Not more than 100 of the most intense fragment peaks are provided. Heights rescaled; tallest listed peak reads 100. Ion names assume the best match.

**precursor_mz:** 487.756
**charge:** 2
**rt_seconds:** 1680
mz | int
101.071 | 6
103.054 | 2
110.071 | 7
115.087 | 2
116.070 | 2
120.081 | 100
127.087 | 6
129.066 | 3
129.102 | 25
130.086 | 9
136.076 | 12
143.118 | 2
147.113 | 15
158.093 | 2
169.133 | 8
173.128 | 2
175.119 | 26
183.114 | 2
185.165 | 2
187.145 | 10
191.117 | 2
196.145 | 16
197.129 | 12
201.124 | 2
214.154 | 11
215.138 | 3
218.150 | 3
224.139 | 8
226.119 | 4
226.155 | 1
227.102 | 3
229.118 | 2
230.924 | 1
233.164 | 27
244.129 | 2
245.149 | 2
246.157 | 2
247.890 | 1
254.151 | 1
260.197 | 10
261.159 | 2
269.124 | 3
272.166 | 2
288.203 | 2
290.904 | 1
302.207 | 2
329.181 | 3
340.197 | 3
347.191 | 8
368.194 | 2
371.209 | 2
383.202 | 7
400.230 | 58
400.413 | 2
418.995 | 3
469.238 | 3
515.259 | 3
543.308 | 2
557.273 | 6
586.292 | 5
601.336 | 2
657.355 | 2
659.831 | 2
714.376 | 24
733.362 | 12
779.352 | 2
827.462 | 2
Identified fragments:
- 101.07: a1
- 120.08: imm. F
- 158.09: y1-NH3
- 175.12: y1
- 214.15: a2
- 224.14: b2-H2O
- 226.12: PQ internal
- 371.21: b3-H2O
- 383.20: y3-NH3
- 400.23: y3
- 515.26: y4
- 557.27: b5-H2O
- 586.29: y5
- 733.36: y6
Possible sequences:
  QLFADPQR (confident)
Modified residues: none; Molecular formula: C43H67N13O13; Theoretical neutral mass: 973.4981 Da; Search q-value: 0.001; Protein: Strictosidine synthase conserved region domain-containing protein (PHATRDRAFT_44479, B7FU94); Protein positions: 39-46; Residues whose order the peaks leave open: Q1-L2, P6-Q7
Looks chimeric with: FLGGGPVEAK, 2+, precursor 487.77. Ions: y1 147.11, y2 218.15, b2 261.16, y3 347.19, y7 657.36, y8 714.38, y9 827.46

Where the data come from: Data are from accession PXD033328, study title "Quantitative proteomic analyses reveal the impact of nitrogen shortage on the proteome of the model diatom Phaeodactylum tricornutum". Species: Phaeodactylum tricornutum. The digesting enzyme was trypsin. Instrument and fragmentation method: Q Exactive HF, HCD.